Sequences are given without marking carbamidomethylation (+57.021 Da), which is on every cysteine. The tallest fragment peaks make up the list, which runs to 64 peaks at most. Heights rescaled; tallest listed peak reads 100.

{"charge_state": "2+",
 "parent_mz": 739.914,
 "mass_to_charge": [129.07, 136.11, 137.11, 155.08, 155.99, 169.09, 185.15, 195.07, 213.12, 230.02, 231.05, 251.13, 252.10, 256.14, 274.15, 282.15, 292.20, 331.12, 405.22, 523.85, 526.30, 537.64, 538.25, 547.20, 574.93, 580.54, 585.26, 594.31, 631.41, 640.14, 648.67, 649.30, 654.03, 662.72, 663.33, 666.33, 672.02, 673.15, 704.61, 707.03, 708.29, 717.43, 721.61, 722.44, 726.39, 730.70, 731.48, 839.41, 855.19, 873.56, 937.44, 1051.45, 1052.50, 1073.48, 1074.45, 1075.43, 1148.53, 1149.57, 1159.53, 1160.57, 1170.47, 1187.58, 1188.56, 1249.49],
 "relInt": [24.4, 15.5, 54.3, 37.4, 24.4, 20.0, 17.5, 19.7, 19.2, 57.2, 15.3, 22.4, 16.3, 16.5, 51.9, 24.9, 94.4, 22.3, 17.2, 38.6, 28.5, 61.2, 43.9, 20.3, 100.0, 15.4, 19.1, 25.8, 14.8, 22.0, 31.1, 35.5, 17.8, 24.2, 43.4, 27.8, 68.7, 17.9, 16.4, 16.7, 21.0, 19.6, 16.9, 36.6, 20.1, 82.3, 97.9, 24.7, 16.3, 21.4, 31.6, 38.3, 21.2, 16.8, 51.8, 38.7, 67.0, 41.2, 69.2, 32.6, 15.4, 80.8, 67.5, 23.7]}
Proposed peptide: QR(+10.01)LEEITGHLHK(+8.01)
ID confidence: near certain
Next best: none close
Modified residues: a heavy SILAC label on R2 and a heavy SILAC label on K12
Formula: C51[13C]12H105N15[15N]6O19
Calculated mass: 1477.8120 Da
Cleavages seen: 5 of 11
Protein: Methylenetetrahydrofolate reductase (NADPH) (MTHFR, P42898)
Location: 133-144
Taxon: Homo sapiens
Ions assigned: y2 292.20, precursor-H2O 2+ 730.70, b10 1187.58, b10 iso1 1188.56, y1-H2O 137.11, y2-H2O 274.15, b9 1074.45, b9 iso1 1075.43, y1 155.08, b5-NH3 649.30, b8 937.44, b5 666.33, b10 2+ 594.31, y3 405.22, b10-NH3 1170.47

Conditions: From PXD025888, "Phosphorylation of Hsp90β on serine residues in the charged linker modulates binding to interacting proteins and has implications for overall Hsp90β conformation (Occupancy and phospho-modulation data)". Sample: Homo sapiens. Instrument for these spectra: Orbitrap Fusion. MS2 resolution: low (0.5 m/z tolerance).